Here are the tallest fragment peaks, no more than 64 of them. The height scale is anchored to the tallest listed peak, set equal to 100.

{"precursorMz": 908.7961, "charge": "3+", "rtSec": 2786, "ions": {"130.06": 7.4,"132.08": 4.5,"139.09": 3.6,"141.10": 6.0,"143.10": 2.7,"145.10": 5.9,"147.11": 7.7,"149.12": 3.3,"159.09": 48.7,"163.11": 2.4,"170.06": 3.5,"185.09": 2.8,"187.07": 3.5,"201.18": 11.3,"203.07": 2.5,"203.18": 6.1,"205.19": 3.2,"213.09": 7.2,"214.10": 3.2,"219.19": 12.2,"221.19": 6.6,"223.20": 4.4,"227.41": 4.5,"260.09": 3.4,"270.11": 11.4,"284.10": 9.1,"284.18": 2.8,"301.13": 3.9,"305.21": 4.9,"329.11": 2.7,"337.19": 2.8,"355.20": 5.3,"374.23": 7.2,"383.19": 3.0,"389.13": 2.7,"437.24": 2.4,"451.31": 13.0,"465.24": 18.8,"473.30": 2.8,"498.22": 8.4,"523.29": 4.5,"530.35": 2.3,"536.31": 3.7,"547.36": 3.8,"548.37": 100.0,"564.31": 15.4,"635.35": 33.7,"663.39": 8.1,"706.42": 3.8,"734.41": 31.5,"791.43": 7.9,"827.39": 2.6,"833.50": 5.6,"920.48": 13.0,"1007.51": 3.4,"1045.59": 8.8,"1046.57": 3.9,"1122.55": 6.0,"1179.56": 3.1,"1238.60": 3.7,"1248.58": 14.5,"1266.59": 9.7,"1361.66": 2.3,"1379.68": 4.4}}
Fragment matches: 451.31 y1 +K[iTRAQ8plex], 548.37 y2 +P, 663.39 y3 +D, 833.50 y5 +GI, 1045.59 y7 +PD, 523.29 y7²⁺, 465.24 b1 +[iTRAQ8plex]-C[Carbamidomethyl], 564.31 b2 +V, 635.35 b3 +A, 734.41 b4 +V, 791.43 b5 +G, 920.48 b6 +E, 1007.51 b7 +S, 1122.55 b8 +D, 1179.56 b9 +G, 1266.59 b10 +S, 1379.68 b11 +I, 530.35 y2-H2O, 1248.58 b10-H2O, 1361.66 b11-H2O, 437.24 a1, 536.31 a2, 706.42 a4, 1238.60 a10, 185.09 int(PD-CO), 187.07 int(GE), 203.07 int(SD), 213.09 int(PD), 260.09 int(SDG), 270.11 int(PDG), 301.13 int(WN), 383.19 int(PDGI), 498.22 int(PDGID), 159.09 imm. W, 305.21 cleaved tag
Sequence: [iTRAQ8plex]-C[Carbamidomethyl]VAVGESDGSIWNPDGIDPK[iTRAQ8plex]
Match probability: 99%
Lower-ranked matches: -
Modifications: an iTRAQ 8-plex tag on the N-terminus, carbamidomethylation on C1 and an iTRAQ 8-plex tag on K20 | Chemical formula: C104[13C]14H186N30[15N]2O39S | Matched intensity: 74% | Bonds covered: 16 of 19 | Neutral mass: 2723.366 Da | Order taken from the database: W12-N13, P14-D15, G16-I17

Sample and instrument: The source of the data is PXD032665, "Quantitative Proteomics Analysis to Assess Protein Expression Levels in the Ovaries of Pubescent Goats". The sample was obtained from Capra hircus. The sample: strain: Anhui white goat; material: ovary; itraq mix: prepubertal and pubertal ovaries. Proteolytic enzyme: trypsin. Spectra were acquired on Q Exactive HF.